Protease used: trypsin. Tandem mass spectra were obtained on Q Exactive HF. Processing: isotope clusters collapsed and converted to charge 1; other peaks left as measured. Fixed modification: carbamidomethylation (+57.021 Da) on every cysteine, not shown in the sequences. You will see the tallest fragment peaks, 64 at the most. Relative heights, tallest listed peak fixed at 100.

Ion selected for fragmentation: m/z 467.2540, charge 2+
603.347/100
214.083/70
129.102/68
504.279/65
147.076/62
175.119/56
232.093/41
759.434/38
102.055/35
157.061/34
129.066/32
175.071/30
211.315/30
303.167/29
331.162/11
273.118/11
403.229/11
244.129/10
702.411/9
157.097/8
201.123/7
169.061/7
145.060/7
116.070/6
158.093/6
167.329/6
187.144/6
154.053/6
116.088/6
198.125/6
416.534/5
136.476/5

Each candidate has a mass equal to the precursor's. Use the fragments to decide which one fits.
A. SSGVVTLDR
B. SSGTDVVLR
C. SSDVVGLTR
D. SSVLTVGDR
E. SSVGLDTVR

Choose A, SSGVVTLDR. Compare the matched b and y ions: 9 for A, 5 for B, 3 for C, 3 for D and 5 for E.

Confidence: confident
Annotation: 129.10 is GV-CO internal, 145.06 is SG internal, 147.08 is a2, 157.06 is b2-H2O, 157.10 is GV internal, 158.09 is y1-NH3, 175.07 is b2, 175.12 is y1, 201.12 is VT internal, 214.08 is b3-H2O, 232.09 is b3, 244.13 is y4-NH3++, 273.12 is y2-NH3, 303.17 is a4, 331.16 is b4, 403.23 is y3, 504.28 is y4, 603.35 is y5, 702.41 is y6, 759.43 is y7